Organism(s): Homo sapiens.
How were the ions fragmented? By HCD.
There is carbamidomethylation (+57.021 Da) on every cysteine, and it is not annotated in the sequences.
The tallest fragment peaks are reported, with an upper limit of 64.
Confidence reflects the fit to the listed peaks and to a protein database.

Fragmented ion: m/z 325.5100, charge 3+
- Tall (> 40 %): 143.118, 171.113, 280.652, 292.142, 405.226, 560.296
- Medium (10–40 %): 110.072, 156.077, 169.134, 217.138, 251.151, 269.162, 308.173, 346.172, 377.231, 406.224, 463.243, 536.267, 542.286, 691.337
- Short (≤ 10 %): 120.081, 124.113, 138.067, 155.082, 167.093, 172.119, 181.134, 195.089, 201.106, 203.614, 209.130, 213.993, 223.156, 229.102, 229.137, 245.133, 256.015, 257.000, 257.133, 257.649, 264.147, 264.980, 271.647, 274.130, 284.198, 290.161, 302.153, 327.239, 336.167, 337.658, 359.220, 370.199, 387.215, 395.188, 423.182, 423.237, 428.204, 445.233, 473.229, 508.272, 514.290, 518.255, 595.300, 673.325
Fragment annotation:
156.077  y1
269.162  y2
406.224  y3
203.614  y3^2
463.243  y4
560.296  y5
280.652  y5^2
691.337  y6
346.172  y6^2
171.113  b2
284.198  b3
138.067  y1-H2O
251.151  y2-H2O
445.233  y4-H2O
143.118  a2
155.082  PG internal
167.093  GH-CO internal
195.089  GH internal
201.106  MP-CO internal
217.138  IM-CO internal
229.102  MP internal
245.133  IM internal
292.142  PGH internal
302.153  GIM internal
308.173  GHI internal
405.226  PGHI internal
423.182  MPGH internal
110.072  H immonium
Proposed sequence: IGIMPGHIH
Match confidence: 90%
Elemental formula: C44H71N13O10S
Theoretical neutral mass: 973.5168 Da
Protein's organism: Homo sapiens
Precursor neutral mass: 973.508 Da
Order not shown by the fragments: I1-G2